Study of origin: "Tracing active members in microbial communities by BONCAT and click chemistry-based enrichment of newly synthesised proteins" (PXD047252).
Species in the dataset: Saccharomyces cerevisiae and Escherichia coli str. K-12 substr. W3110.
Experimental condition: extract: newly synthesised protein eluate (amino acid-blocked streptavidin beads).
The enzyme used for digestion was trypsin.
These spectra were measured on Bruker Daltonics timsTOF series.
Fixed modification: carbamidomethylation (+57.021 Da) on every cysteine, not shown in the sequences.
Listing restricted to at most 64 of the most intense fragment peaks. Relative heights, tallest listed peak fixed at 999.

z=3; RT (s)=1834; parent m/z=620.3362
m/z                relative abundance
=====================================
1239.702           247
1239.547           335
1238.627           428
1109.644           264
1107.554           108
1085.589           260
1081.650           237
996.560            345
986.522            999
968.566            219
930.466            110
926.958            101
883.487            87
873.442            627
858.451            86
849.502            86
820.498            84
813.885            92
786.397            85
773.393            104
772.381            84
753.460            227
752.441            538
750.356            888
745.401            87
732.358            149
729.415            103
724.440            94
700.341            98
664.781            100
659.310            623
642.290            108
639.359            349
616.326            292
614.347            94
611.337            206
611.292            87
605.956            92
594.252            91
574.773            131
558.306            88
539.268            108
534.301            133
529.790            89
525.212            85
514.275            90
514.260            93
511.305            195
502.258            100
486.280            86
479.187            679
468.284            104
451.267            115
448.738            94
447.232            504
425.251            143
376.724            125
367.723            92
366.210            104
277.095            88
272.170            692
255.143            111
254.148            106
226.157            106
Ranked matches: {"GSRPIQLPFIPHEDPR": "very likely"}
Mods: none
Chemical formula: C84H131N25O23
Monoisotopic mass: 1857.9850 Da
Mass error: +1.0 ppm
Intensity explained: 38%
Bonds covered: 7 of 15
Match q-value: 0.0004
Protein: Dihydrolipoyl dehydrogenase (lpdA, P0A9P2)
Protein positions: 146-161
Order not shown by the fragments: G1-I5, P11-D14, P15-R16
Peak labels: 272.170 -> y2, 750.356 -> y6, 1107.554 -> y9, 511.305 -> b5, 639.359 -> b6, 752.441 -> b7, 376.724 -> b7²⁺, 849.502 -> b8, 425.251 -> b8²⁺, 996.560 -> b9, 1109.644 -> b10, 255.143 -> y2-NH3, 367.723 -> b7-H2O²⁺, 968.566 -> a9, 1081.650 -> a10, 479.187 -> int PHED